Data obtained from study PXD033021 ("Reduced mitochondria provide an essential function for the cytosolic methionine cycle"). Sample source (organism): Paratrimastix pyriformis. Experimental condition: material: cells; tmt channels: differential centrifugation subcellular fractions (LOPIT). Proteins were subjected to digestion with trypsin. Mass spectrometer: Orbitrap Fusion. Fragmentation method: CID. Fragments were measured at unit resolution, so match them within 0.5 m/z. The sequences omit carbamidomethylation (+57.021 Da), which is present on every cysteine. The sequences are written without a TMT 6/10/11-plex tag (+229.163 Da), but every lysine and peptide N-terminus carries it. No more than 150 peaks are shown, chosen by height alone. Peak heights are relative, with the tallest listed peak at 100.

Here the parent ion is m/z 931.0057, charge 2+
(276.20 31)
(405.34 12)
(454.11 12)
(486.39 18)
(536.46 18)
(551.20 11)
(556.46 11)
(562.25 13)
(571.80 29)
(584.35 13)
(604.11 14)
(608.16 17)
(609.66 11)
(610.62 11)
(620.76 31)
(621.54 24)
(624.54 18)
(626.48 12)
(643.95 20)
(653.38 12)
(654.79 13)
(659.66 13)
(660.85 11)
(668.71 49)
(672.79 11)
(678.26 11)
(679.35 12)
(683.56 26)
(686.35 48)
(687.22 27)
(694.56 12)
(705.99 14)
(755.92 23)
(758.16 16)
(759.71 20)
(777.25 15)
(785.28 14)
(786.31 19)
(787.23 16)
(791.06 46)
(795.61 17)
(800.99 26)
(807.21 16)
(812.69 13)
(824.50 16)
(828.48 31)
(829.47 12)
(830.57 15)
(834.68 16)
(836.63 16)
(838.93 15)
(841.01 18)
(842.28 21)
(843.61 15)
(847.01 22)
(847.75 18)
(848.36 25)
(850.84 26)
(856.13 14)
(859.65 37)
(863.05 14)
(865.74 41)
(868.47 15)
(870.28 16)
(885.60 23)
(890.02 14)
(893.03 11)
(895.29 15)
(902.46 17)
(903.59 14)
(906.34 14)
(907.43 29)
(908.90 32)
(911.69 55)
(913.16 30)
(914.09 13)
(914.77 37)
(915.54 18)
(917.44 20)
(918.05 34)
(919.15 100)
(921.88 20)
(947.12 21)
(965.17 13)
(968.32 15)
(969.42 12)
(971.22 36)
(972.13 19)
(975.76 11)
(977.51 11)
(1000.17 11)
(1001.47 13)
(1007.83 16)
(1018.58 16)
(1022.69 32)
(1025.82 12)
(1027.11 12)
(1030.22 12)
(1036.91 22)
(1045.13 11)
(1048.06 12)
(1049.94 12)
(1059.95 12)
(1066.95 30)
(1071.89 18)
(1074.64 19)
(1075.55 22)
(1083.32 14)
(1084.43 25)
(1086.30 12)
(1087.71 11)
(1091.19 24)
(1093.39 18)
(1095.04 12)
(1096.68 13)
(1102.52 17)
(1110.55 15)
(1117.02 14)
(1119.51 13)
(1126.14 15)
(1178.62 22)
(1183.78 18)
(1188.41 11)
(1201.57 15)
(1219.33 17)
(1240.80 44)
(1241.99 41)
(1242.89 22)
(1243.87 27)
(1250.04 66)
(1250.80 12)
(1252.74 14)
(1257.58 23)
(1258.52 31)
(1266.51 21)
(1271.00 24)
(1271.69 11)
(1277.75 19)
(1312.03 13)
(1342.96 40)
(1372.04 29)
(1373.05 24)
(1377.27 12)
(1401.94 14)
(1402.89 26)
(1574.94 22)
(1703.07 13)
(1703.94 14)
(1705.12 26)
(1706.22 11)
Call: GPSIVCAGLVSWVMR
How sure: highly likely, 90%
Modified residues: only the fixed ones | Molecular formula: C80[13C]4H138N21[15N]O21S2 | Share of listed intensity explained: 7% | Cleavages seen: 7 of 14 | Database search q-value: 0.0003 | Source protein: Uncharacterized protein (PAPYR_4412, A0ABQ8UPM6) | Location: 439-453 | Protein's organism: Paratrimastix pyriformis | Stretches of unproven order: P2-I4, A7-L9, S11-W12, V13-R15
Annotation: 683.56 (b(5)); 1178.62 (y(10)); 1574.94 (y(14)); 1277.75 (y(11)); 1183.78 (b(10)); 1018.58 (y(9)); 843.61 (b(6)); 777.25 (y(6)); 1252.74 (b(11)-H2O); 584.35 (b(4)); 405.34 (y(3)); 678.26 (y(5)); 556.46 (a(4))